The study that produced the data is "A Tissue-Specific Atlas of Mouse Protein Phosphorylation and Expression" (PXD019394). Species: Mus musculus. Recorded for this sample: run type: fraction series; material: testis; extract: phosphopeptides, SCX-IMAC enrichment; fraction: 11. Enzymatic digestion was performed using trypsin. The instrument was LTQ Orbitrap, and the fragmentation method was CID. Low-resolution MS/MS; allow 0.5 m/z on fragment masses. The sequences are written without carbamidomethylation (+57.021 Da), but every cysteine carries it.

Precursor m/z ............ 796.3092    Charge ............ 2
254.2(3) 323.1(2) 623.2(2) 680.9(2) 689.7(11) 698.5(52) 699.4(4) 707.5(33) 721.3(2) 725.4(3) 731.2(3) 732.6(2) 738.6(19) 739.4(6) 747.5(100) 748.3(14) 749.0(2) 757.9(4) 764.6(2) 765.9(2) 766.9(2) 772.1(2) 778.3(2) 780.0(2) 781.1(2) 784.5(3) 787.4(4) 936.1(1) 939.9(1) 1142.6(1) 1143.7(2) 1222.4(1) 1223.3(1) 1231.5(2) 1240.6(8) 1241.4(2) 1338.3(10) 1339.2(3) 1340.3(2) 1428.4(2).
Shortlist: no confident match